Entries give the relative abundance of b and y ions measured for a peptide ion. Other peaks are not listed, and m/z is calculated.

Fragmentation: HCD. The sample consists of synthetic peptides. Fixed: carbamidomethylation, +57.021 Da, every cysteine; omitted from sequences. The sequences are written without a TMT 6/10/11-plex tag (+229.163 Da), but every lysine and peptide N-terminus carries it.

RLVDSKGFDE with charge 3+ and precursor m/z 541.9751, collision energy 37
148.060 12 y1+
193.639 10 b1++
250.181 5 b2++
263.087 17 y2+
299.716 7 b3++
357.229 100 b4++
386.271 5 b1+
400.745 3 b5++
579.374 7 b6++
598.424 5 b3+
607.885 12 b7++
681.419 7 b8++
713.451 22 b4+
738.932 7 b9++
800.483 5 b5+
824.435 7 y5+
911.467 41 y6+
1026.494 7 y7+
1125.562 3 y8+
1238.647 3 y9+

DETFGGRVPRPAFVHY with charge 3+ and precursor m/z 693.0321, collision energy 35
182.081 16 y1+
319.140 100 y2+
345.197 65 b1+
418.208 9 y3+
474.240 20 b2+
496.754 42 b7++
546.288 7 b8++
565.277 4 y4+
575.287 21 b3+
672.865 10 b10++
678.370 12 y12++
721.391 5 b11++
722.356 13 b4+
802.428 9 y14++
830.444 15 b13++
836.399 7 b6+
879.978 13 b14++
986.521 12 y8+
1085.589 7 y9+

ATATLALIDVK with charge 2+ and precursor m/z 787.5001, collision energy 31
301.207 22 b1+
376.276 35 y1+
402.255 15 b2+
473.292 18 b3+
475.344 100 y2+
574.340 25 b4+
590.371 31 y3+
687.424 29 b5+
703.455 23 y4+
758.461 37 b6+
816.539 18 y5+
871.545 28 b7+
887.576 24 y6+
984.629 13 b8+
1000.660 9 y7+
1099.656 30 b9+
1101.708 8 y8+
1172.745 4 y9+
1198.724 3 b10+
1273.793 6 y10+

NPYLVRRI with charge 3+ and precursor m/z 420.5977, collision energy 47
272.190 1 y4++
288.203 4 y2+
344.213 100 b1+
441.266 6 b2+
458.790 1 y7++
543.373 1 y4+
604.329 3 b3+